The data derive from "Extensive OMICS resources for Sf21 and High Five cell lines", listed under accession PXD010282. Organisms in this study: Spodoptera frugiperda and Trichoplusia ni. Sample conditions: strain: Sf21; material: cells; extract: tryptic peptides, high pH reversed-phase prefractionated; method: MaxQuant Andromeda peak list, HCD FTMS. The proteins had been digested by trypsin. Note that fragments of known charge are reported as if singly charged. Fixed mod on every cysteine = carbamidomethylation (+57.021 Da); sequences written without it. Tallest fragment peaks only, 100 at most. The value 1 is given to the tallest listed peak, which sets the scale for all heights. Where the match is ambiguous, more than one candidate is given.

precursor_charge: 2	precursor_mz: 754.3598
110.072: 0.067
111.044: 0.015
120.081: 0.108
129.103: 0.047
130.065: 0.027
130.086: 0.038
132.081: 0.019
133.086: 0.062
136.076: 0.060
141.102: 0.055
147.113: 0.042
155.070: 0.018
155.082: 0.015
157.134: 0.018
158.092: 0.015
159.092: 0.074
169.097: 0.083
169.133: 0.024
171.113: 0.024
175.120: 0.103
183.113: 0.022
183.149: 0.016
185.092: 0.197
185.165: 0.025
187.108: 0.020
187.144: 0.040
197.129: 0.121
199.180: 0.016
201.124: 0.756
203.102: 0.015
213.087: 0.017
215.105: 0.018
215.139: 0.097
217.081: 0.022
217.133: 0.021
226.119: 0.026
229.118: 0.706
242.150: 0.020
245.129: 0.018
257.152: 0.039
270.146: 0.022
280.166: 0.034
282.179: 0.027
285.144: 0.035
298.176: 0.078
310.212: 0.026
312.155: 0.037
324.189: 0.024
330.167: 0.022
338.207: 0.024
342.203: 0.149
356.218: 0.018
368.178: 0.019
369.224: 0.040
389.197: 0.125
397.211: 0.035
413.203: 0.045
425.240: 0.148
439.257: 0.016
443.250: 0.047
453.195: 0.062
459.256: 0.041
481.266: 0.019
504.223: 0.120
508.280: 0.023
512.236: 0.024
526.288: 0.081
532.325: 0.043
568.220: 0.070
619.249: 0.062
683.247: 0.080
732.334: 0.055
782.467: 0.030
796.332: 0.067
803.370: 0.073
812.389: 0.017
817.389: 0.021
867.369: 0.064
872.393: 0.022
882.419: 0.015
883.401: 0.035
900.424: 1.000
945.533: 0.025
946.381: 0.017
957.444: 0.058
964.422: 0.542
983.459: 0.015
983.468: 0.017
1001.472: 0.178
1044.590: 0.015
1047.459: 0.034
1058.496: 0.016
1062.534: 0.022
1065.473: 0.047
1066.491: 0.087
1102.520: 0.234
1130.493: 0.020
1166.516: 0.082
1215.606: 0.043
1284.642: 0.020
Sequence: DILTTPAIDDMM(+15.99)R
Reliability: 0.50
Next best: DILTTPAIDDM(+15.99)MR, probability 0.45
The fragments leave the site open.
Peaks accounted for (top candidate): 900.424 -> y(8)-CH4SO | 201.124 -> a(2) | 229.118 -> b(2) | 964.422 -> y(8) | 1102.520 -> y(10)-CH4SO | 185.092 -> internal-TT-H2O | 1001.472 -> y(9)-CH4SO | 342.203 -> b(3) | 425.240 -> b(4)-H2O | 389.197 -> y(3)-CH4SO | 197.129 -> internal-LT-H2O | 504.223 -> y(4)-CH4SO | 175.120 -> y(1) | 215.139 -> internal-LT | 169.097 -> internal-PA | 1166.516 -> y(10) | 526.288 -> b(5)-H2O | 683.247 -> y(5) | 803.370 -> y(7)-CH4SO | 568.220 -> y(4) | 796.332 -> y(6) | 867.369 -> y(7) | 619.249 -> y(5)-CH4SO | 453.195 -> y(3) | 141.102 -> internal-PA-CO | 732.334 -> y(6)-CH4SO | 1065.473 -> y(9) | 443.250 -> b(4) | 1215.606 -> y(11)-CH4SO | 187.144 -> internal-LT-CO | 397.211 -> internal-PAID | 1047.459 -> y(9)-H2O | 282.179 -> internal-PAI | 324.189 -> b(3)-H2O | 512.236 -> internal-PAIDD | 270.146 -> internal-TPA | 203.102 -> internal-TT | 158.092 -> y(1)-NH3